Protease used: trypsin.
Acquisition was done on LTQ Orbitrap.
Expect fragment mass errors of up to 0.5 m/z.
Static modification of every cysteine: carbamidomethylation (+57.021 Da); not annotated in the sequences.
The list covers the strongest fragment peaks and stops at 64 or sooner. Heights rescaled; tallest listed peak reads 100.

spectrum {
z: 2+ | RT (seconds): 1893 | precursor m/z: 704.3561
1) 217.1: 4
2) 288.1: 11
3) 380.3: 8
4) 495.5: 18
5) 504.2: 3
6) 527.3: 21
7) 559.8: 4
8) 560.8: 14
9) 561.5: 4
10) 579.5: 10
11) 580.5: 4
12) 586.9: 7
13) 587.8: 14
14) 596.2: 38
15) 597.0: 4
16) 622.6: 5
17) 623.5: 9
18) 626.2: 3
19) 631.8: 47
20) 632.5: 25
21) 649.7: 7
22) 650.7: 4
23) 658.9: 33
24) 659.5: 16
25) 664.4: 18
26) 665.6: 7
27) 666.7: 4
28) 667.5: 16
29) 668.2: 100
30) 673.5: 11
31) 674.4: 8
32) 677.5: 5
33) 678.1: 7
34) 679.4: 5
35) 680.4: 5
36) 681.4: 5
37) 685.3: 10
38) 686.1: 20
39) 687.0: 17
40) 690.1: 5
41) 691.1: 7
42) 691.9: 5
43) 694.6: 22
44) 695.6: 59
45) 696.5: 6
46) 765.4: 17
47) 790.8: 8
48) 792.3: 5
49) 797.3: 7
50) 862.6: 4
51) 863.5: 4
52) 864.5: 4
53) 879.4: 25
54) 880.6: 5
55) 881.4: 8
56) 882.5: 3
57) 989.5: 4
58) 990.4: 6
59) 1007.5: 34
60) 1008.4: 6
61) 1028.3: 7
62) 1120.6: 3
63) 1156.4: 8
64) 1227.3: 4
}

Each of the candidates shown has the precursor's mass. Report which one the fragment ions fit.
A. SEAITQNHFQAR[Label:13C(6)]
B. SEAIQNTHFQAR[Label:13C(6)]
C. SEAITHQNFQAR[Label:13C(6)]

B.

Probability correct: 99%
Ion assignments: {"y3 +QAR[Label:13C(6)]": 380.3, "y4 +F": 527.3, "y5 +H": 664.4, "y6 +T": 765.4, "y7 +N": 879.4, "y8 +Q": 1007.5, "y8(2+)": 504.2, "y9 +I": 1120.6, "y9(2+)": 560.8, "y10(2+) +A": 596.2, "b2 +SE": 217.1, "b3 +A": 288.1, "b8": 881.4, "b10 +FQ": 1156.4, "y8-H2O": 989.5, "y8-H2O(2+)": 495.5, "b8-H2O": 863.5, "p-H2O(2+)": 695.6, "b8 isotope": 882.5, "y8 isotope": 1008.4}